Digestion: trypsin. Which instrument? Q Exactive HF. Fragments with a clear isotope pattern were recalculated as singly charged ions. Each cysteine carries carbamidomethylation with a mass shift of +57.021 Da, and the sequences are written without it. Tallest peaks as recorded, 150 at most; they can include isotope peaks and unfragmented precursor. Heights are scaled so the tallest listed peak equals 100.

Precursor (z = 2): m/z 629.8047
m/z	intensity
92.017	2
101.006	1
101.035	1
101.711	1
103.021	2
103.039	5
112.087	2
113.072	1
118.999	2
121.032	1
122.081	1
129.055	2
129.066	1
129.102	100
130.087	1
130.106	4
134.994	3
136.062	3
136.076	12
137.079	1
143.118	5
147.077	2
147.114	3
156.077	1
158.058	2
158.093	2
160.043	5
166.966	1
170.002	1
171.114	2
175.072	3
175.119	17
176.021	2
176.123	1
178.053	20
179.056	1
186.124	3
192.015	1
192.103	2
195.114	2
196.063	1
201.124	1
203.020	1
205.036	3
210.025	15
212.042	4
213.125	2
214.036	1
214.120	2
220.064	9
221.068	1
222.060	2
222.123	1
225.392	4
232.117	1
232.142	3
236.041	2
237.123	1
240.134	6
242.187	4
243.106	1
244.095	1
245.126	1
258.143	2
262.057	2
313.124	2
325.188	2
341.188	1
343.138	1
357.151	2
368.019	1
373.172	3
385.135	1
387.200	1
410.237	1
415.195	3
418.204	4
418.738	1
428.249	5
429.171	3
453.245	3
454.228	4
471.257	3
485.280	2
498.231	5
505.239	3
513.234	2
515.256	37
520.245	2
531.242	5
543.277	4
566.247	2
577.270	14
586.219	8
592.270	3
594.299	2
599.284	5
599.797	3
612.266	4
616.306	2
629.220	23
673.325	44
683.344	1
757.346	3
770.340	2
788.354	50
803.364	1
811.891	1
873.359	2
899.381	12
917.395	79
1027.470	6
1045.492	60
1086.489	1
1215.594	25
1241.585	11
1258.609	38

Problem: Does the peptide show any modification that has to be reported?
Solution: Yes, it bears carbamylation on the N-terminus.

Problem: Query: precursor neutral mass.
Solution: By the relation M = (m/z − 1.00728) × 2, M is 1257.595 Da.

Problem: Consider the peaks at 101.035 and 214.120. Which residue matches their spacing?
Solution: The residue matching the gap of 113.085 is leucine or isoleucine (L/I), residue mass 113.084.

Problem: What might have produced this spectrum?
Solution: {"[Carbamyl]-GIKEDGTPGGER": "85%", "other": "15%"}

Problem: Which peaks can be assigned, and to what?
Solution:
101.035	b1
112.087	imm. R-NH3
158.093	y1-NH3
175.119	y1
176.123	y1 isotope
186.124	a2
214.120	b2
240.134	int(KE-H2O)
242.187	int(IK)
244.095	int(GGE)
258.143	int(KE)
325.188	b3-NH3
373.172	int(KED)
418.204	y4
453.245	b4-H2O
454.228	b4-NH3
471.257	b4
498.231	y5-NH3
515.256	y5
599.284	y6-NH3
616.306	y6
673.325	y7
770.340	y8-H2O
788.354	y8
899.381	y9-H2O
917.395	y9
1027.470	y10-H2O
1045.492	y10
1258.609	p

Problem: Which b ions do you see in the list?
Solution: b1, b2 and b4.

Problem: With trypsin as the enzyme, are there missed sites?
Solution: 1, after K3.